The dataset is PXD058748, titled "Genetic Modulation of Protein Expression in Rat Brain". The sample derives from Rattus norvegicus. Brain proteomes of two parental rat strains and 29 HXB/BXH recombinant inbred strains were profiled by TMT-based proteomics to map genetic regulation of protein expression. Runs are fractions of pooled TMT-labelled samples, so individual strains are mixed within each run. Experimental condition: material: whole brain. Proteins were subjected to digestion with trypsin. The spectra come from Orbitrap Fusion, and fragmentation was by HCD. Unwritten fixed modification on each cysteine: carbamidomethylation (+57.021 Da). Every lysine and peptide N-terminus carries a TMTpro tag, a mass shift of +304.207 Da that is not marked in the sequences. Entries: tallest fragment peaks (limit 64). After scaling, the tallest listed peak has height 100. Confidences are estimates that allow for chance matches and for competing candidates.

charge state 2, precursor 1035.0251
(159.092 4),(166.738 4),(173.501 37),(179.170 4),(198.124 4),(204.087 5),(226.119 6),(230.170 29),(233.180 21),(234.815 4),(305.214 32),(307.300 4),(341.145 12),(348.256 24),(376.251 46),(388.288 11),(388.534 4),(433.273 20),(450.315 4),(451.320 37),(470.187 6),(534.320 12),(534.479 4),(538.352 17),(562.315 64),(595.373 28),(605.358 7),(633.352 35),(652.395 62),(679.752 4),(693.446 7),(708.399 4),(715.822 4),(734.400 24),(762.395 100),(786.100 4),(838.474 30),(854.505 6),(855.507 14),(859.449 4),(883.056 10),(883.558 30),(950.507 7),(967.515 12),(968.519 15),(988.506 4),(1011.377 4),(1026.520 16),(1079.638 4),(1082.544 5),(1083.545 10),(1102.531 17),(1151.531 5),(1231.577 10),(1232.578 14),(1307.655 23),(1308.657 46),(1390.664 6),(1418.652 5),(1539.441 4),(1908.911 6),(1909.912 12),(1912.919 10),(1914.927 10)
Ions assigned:
  451.32 y1
  538.35 y2
  595.37 y3
  652.40 y4
  838.47 y5
  967.52 y6
  1082.54 y7
  1307.66 y9
  376.25 b1
  433.27 b2
  562.32 b3
  633.35 b4
  762.40 b5
  859.45 b6
  1102.53 b8
  1231.58 b9
  348.26 a1
  534.32 a3
  605.36 a4
  734.40 a5
  1026.52 p-NH3(2+)
  198.12 int PQ-CO
  226.12 int PQ
  341.15 int PQD
  470.19 int EPQD
  159.09 W immonium
  305.21 intact tag
  1232.58 b9 13C
Suggested sequence: AGEAEPQDEWGGSK (99%)
PTMs: only the fixed ones | Elemental formula: C77[13C]14H139N19[15N]4O31 | Calculated mass: 2068.0358 Da | Mass error: -0.1 ppm | Backbone bonds with an ion: 13 of 13 | From protein: Neurabin-1 (Ppp1r9a, O35867) | Location: 166-179 | Protein's organism: Rattus norvegicus | Residues the ladder does not order: none